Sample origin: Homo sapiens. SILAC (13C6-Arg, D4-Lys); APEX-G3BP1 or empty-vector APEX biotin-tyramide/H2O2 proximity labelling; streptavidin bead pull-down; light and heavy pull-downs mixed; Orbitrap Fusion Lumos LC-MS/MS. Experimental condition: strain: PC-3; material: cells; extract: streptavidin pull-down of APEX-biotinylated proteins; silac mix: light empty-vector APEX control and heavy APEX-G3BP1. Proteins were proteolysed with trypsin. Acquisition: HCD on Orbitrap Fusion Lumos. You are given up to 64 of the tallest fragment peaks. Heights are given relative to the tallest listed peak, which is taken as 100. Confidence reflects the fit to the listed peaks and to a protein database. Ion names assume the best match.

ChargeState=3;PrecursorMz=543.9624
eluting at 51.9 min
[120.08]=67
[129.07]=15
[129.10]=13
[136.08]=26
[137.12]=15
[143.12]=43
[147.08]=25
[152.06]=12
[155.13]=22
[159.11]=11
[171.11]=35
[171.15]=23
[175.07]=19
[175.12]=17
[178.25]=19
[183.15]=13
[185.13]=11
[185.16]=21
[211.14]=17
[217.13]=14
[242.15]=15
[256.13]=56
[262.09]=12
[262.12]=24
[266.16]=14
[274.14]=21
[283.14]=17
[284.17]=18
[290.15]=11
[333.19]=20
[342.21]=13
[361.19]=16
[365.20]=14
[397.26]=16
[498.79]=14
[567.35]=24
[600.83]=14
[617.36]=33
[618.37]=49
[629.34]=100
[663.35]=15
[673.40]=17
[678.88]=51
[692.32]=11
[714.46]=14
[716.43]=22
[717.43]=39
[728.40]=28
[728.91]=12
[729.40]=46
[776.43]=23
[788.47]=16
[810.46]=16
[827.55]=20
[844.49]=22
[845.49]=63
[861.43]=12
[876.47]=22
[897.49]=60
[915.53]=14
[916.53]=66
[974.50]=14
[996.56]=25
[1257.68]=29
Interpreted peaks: F immonium 120.08 | Y immonium 136.08 | y1-H2O 137.12 | a2 147.08 | y1 155.13 | b2 175.07 | b3-H2O 256.13 | internal-GGF 262.12 | y2-H2O 266.16 | b3 274.14 | y2 284.17 | internal-VGGF 361.19 | y3 397.26 | y8++ 498.79 | y10++ 600.83 | y11++ 629.34 | y5 673.40 | y12++ 678.88 | y13++ 728.40 | y6 810.46 | y7 897.49 | y8 996.56 | y11 1257.68
Leading candidate: SSVVGGFVSHYLLEK(+8)
Probability correct: 0.99
Mods: a heavy SILAC label on K15
Formula: C69[13C]6H116N16[15N]2O22
Calculated mass: 1628.8654 Da
Mass error: +0.0 ppm
Explained intensity: 43%
Cleavages seen: 11 of 14
Protein: Unconventional myosin-VI (MYO6, Q9UM54)
Precursor neutral mass: 1628.865 Da
Stretches of unproven order: G6-F7, Y11-L12